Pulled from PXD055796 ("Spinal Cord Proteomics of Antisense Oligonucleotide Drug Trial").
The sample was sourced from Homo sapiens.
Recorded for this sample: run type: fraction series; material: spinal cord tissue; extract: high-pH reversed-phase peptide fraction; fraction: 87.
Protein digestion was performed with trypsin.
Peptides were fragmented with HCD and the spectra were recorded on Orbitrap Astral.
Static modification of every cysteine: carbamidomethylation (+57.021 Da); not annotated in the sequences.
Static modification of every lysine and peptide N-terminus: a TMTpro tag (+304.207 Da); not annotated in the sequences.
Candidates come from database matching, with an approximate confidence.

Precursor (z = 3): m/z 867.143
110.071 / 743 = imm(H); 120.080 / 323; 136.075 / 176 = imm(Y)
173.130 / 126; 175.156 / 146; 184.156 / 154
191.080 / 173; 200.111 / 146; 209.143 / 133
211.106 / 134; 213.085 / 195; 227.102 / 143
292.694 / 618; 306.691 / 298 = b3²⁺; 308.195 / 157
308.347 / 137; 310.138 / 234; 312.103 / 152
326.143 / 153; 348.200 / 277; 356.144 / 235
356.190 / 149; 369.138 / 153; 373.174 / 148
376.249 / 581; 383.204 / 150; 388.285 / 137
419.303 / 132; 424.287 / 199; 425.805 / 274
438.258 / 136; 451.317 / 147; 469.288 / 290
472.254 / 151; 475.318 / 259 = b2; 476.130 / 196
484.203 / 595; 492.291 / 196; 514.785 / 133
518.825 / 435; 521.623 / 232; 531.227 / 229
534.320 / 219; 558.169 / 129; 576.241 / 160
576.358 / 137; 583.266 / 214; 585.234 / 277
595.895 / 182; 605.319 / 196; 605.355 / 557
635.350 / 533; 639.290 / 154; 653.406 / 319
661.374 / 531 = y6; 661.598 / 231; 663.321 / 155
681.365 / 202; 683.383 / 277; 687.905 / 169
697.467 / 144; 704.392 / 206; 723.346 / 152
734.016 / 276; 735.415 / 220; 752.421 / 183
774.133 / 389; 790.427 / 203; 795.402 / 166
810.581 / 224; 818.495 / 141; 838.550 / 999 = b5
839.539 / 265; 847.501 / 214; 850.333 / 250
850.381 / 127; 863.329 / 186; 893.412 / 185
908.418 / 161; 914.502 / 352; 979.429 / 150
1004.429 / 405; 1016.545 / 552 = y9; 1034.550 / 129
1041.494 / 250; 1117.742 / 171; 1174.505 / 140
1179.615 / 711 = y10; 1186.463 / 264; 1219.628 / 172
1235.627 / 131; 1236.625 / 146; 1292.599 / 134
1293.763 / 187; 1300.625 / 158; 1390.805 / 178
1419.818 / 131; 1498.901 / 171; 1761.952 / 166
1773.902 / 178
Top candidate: IGHLLPEEQVYLNQQSGTIR
Est. probability: 90%
PTMs: only the fixed ones | Chemical formula: C109[13C]7H188N30[15N]2O35 | Order not shown by the fragments: I1-G2, P6-V10, L12-Q14, Q15-R20